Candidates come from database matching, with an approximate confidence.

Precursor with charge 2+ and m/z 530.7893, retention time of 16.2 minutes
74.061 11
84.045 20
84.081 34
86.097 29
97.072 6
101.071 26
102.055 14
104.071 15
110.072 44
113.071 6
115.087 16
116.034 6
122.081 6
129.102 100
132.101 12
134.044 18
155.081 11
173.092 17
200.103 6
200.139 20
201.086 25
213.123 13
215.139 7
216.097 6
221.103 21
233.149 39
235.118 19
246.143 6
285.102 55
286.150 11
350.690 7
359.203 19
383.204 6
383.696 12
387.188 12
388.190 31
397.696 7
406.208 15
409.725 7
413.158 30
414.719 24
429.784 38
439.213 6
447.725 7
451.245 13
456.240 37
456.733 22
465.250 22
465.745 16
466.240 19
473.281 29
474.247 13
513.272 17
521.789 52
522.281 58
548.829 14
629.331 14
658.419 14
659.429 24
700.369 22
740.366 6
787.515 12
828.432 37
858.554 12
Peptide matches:
* REKSQAQTL (confidence 0.98)
Chemical formula: C43H77N15O16
Calculated mass: 1059.5673 Da
Mass error: -3.0 ppm
Share of listed intensity explained: 38%
Backbone bonds with an ion: 5 of 8
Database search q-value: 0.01
Protein: Centrosomal protein of 95 kDa (CEP95, Q96GE4)
Protein positions: 757-765
Residues whose order the peaks leave open: R1-E2, K3-Q5
Peak labels: [(74.061, "T immonium"), (84.045, "E-H2O immonium"), (84.081, "K-NH3 immonium"), (86.097, "L/I immonium"), (101.071, "Q immonium"), (102.055, "E immonium"), (132.101, "y1"), (215.139, "y2-H2O"), (233.149, "y2"), (286.150, "b2"), (350.690, "b6^2"), (406.208, "b7-NH3^2"), (414.719, "b7^2"), (456.240, "b8-H2O^2"), (456.733, "b8-NH3^2"), (521.789, "prec-H2O^2"), (522.281, "prec-NH3^2"), (629.331, "b5"), (700.369, "b6"), (828.432, "b7")]

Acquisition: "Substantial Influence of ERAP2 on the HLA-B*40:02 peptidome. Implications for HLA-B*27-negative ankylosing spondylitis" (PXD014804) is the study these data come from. The sample was taken from Homo sapiens. The sample: strain: HMy2.C1R transfected with HLA-B*40:02; material: B lymphoblastoid cells; extract: HLA class I-bound peptides (W6/32 immunoaffinity, acid elution). A protease was not used on the sample before the peptides were measured. MS/MS on Q Exactive, fragmentation by HCD.